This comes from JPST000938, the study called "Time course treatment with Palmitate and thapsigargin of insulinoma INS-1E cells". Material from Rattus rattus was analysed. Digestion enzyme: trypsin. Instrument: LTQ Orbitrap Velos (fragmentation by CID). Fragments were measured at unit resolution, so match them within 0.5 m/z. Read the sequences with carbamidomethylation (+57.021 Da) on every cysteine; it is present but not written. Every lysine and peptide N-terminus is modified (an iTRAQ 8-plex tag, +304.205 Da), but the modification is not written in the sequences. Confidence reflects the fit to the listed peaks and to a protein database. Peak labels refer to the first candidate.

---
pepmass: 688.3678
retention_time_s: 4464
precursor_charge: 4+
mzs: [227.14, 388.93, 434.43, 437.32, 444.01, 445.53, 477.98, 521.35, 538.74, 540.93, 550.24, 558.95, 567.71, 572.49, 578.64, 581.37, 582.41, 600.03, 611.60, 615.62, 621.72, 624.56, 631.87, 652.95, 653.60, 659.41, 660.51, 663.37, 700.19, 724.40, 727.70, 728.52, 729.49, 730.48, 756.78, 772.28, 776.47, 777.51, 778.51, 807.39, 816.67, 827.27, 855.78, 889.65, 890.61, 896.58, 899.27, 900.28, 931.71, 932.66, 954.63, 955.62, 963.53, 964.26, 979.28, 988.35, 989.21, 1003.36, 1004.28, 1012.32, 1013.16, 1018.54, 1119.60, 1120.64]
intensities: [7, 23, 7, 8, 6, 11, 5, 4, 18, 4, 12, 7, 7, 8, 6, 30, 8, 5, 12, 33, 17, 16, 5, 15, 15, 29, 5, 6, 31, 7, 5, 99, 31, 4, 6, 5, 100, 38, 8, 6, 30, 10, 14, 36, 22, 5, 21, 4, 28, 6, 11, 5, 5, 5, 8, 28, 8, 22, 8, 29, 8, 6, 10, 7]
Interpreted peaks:
388.93: y6²⁺
434.43: b1
437.32: y3
445.53: y7²⁺
550.24: y4
581.37: b2
582.41: b2+i
728.52: b3
729.49: b3+i
776.47: y6
777.51: y6+i
816.67: b9²⁺
827.27: y11²⁺
855.78: y12²⁺
889.65: y7
890.61: y7+i
899.27: y13²⁺
931.71: b11²⁺
954.63: b5
955.62: b5+i
963.53: y14²⁺
979.28: b12-H2O²⁺
988.35: b12²⁺
1012.32: y15²⁺
1018.54: y8
1119.60: y9
1120.64: y9+i
Leading candidate: EFFPESGTKTELPELFDR
How sure: almost certain
Modifications: only the fixed ones | Molecular formula: C112[13C]14H192N28[15N]2O38 | Theoretical neutral mass: 2749.4424 Da | Intensity explained: 64% | Cleavages seen: 13 of 17 | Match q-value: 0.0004 | From protein: Tyrosine--tRNA ligase, mitochondrial (Yars2, Q5I0L3) | Stretches of unproven order: T8-K9, P13-E14, F16-R18